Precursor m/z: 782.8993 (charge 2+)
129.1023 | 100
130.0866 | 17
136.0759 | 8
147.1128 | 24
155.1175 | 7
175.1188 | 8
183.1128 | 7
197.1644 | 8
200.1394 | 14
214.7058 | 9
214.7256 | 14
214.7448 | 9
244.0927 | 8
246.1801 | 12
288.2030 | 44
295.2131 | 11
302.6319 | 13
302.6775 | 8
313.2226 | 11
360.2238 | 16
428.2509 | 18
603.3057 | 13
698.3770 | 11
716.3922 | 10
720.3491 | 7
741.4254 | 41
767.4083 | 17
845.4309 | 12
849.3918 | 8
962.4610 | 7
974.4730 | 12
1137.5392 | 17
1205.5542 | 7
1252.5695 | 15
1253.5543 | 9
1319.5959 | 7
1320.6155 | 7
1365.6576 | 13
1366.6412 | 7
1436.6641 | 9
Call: KALDYEELNENVK, 0.99
PTMs: none; Error: +3.8 ppm; Intensity explained: 65%; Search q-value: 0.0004; Protein: Alanine aminotransferase 2 (BRADI_1g59220v3, A0A2K2DSF5); Precursor neutral mass: 1563.784 Da
Interpreted peaks:
147.1128: y1
246.1801: y2
360.2238: y3
603.3057: y5
716.3922: y6
845.4309: y7
974.4730: y8
1137.5392: y9
1252.5695: y10
1365.6576: y11
1436.6641: y12
200.1394: b2
313.2226: b3
428.2509: b4
720.3491: b6
849.3918: b7
1205.5542: b10
1319.5959: b11
129.1023: y1-H2O
130.0866: y1-NH3
698.3770: y6-H2O
183.1128: b2-NH3
295.2131: b3-H2O
244.0927: internal NE
136.0759: imm Y

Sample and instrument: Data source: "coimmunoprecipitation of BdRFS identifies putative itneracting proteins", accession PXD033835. The specimen is from Brachypodium distachyon. The sample: material: leaf; health: healthy; extract: co-immunoprecipitation eluate, in-gel trypsin digest. Digestion enzyme: trypsin. Note that the data were acquired on Q Exactive HF with HCD fragmentation.